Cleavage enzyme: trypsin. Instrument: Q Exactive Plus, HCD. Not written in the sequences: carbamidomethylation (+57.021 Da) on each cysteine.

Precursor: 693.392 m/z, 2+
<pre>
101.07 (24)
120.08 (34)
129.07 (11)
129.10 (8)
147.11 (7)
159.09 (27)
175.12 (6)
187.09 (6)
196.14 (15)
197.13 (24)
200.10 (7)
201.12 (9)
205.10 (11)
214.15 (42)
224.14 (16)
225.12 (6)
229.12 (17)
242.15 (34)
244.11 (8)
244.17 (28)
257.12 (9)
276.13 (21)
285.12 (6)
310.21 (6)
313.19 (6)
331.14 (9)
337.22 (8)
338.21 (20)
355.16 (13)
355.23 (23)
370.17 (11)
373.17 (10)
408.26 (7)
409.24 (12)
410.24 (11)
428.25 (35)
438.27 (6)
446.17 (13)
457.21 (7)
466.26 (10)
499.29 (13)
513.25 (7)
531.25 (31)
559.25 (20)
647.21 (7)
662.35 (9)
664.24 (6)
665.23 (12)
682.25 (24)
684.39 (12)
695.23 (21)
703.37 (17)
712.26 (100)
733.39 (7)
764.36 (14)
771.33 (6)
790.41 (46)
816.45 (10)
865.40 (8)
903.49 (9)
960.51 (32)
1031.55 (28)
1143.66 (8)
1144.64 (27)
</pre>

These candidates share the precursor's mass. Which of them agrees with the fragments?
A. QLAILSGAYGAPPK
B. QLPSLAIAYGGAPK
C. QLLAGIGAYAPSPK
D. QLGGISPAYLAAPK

C; QLLAGIGAYAPSPK.

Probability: 99%
Assignments:
mz,ion
147.11,y1 +K
244.17,y2 +P
428.25,y4 +PS
499.29,y5 +A
662.35,y6 +Y
733.39,y7 +A
790.41,y8 +G
903.49,y9 +I
960.51,y10 +G
1031.55,y11 +A
1144.64,y12 +L
242.15,b2 +QL
355.23,b3 +L
129.10,y1-H2O
313.19,y3-H2O
410.24,y4-H2O
224.14,b2-H2O
225.12,b2-NH3
337.22,b3-H2O
338.21,b3-NH3
408.26,b4-H2O
409.24,b4-NH3
466.26,b5-NH3
101.07,a1
214.15,a2
684.39,prec-H2O(2+)
129.07,internal AG